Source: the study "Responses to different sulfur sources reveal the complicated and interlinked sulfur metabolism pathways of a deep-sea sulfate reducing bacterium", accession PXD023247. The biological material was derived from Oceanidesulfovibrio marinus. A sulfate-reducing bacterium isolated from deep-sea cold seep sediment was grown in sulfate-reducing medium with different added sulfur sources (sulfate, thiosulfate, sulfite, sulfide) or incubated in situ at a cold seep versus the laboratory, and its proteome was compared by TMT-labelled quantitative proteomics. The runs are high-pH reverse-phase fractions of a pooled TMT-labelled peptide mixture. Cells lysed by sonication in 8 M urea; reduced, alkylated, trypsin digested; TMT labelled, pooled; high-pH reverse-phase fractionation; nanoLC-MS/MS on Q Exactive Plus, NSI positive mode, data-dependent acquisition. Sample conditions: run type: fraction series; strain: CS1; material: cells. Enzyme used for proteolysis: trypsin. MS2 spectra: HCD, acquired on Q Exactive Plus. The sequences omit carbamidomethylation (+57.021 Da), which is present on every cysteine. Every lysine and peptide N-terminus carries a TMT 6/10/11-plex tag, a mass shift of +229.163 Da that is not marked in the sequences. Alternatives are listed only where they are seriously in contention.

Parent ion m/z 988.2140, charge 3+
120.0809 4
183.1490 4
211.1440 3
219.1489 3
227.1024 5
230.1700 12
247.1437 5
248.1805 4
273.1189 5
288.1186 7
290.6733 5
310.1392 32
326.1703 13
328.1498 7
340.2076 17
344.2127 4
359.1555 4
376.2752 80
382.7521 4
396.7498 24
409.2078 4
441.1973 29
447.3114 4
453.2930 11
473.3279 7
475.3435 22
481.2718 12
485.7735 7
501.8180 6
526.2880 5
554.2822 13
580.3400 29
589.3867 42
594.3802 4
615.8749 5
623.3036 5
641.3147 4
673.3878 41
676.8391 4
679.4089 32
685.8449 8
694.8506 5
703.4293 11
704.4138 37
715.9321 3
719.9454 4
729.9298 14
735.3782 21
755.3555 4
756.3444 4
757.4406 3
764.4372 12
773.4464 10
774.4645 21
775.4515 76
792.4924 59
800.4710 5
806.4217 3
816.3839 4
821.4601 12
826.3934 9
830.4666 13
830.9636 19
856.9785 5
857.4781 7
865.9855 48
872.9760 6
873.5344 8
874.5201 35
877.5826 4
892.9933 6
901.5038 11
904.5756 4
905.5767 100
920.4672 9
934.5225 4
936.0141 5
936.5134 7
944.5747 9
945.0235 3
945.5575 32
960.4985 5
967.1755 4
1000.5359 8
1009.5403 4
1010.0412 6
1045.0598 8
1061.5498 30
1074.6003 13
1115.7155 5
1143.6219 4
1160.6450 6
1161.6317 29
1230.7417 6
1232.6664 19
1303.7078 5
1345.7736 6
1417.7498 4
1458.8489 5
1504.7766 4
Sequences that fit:
1) NHVVILPLDDLSNAASEAVAN[+0.9840]NVK | very strong
Mods: deamidation on N21
Chemical formula: C124[13C]8H218N32[15N]2O42
Theoretical neutral mass: 2961.6177 Da
Mass error: +0.8 ppm
Share of listed intensity explained: 78%
Taxon: Oceanidesulfovibrio marinus
Order taken from the database: none
Fragment matches: 376.2752 is y1 | 475.3435 is y2 | 589.3867 is y3 | 704.4138 is y4 | 775.4515 is y5 | 874.5201 is y6 | 945.5575 is y7 | 1074.6003 is y8 | 1161.6317 is y9 | 1232.6664 is y10 | 1303.7078 is y11 | 1417.7498 is y12 | 1504.7766 is y13 | 344.2127 is b1 | 481.2718 is b2 | 580.3400 is b3 | 290.6733 is b3++ | 679.4089 is b4 | 340.2076 is b4++ | 792.4924 is b5 | 396.7498 is b5++ | 905.5767 is b6 | 453.2930 is b6++ | 501.8180 is b7++ | 1115.7155 is b8 | 1230.7417 is b9 | 615.8749 is b9++ | 1345.7736 is b10 | 673.3878 is b10++ | 1458.8489 is b11 | 729.9298 is b11++ | 773.4464 is b12++ | 830.4666 is b13++ | 865.9855 is b14++ | 901.5038 is b15++ | 945.0235 is b16++ | 1009.5403 is b17++ | 1045.0598 is b18++ | 1143.6219 is y9-H2O | 764.4372 is b12-H2O++ | 821.4601 is b13-H2O++ | 856.9785 is b14-H2O++ | 892.9933 is b15-NH3++ | 936.0141 is b16-H2O++ | 936.5134 is b16-NH3++ | 1000.5359 is b17-H2O++ | 877.5826 is a6 | 183.1490 is int(LP-CO) | 211.1440 is int(LP) | 273.1189 is int(SNA) | 288.1186 is int(ASE) | 326.1703 is int(PLD) | 359.1555 is int(AASE) | 441.1973 is int(PLDD) | 554.2822 is int(PLDDL) | 641.3147 is int(PLDDLS) | 230.1700 is whole tag | 830.9636 is b13++ iso1 | 857.4781 is b14-H2O++ iso1 | 1010.0412 is b17++ iso1